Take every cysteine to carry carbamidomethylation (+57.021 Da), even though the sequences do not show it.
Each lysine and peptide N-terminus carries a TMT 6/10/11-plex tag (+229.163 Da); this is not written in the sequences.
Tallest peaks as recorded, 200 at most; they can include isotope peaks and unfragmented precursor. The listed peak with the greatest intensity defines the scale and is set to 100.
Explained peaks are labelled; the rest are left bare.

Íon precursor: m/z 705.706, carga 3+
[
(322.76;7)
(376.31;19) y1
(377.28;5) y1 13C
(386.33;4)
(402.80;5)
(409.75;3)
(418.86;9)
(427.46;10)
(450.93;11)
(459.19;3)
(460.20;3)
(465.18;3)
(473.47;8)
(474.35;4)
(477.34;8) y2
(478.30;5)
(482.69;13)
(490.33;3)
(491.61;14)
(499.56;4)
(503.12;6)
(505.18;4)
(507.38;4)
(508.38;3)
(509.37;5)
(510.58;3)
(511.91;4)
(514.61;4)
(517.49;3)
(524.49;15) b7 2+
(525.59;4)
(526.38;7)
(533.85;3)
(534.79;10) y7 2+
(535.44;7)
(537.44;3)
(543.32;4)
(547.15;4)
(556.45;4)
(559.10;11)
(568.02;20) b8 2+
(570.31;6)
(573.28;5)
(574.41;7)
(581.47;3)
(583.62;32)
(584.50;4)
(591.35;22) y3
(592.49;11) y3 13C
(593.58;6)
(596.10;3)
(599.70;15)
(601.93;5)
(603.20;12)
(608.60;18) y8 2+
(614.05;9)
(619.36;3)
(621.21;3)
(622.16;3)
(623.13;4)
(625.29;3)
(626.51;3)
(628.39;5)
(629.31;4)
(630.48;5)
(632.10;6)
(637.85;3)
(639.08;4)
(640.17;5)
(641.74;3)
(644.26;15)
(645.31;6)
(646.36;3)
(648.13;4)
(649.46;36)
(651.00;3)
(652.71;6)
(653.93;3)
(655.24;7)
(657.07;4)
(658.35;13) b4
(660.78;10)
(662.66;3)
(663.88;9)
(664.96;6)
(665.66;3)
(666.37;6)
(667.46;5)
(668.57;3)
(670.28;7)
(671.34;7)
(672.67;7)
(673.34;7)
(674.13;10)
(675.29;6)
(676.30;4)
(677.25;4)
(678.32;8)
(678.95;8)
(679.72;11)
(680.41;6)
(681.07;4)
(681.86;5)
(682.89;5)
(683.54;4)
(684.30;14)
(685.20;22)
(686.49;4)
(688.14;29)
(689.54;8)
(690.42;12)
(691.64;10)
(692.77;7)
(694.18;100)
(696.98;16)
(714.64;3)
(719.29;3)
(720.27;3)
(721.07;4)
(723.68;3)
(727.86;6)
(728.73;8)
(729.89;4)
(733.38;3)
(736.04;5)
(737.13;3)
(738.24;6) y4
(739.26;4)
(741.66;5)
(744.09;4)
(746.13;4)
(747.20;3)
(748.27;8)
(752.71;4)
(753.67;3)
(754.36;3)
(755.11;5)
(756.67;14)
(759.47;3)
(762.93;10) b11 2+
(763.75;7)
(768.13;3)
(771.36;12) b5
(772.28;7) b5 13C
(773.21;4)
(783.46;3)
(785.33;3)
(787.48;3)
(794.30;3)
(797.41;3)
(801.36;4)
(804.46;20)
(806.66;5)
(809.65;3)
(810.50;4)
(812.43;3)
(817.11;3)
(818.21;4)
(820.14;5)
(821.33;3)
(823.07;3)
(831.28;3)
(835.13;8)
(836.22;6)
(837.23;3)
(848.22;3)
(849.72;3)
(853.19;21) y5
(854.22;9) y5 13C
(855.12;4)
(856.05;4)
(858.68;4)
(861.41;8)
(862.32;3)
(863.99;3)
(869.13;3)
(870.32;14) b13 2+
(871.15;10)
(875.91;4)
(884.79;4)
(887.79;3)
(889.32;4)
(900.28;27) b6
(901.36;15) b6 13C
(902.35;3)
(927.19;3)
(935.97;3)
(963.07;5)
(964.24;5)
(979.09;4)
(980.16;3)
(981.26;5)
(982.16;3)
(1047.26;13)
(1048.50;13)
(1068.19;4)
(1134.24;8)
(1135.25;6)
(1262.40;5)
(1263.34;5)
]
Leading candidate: VDTILEFSQN[+0.9840]M[+15.9949]NTK (0.90) / VDTILEFSQ[+0.9840]NM[+15.9949]NTK (0.05)
Too few site-determining ions to place the modification firmly.
PTMs: deamidation on N10 and oxidation on M11 | Calculated monoisotopic mass: 2114.0971 Da | Source protein: Exportin-1 (XPO1, O14980) | Species: Homo sapiens

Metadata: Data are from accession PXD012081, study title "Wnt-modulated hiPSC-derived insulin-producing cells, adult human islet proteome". Sample: Homo sapiens. Sample details: run type: fraction series; material: hiPSC-derived pancreatic endocrine cells and adult pancreatic islets (mixed in TMT pool); extract: basic pH reversed-phase peptide fraction. The digestion used trypsin. The mass spectrometer used was Orbitrap Fusion, with CID as the fragmentation method. The fragment scans are low resolution (about ±0.5 m/z).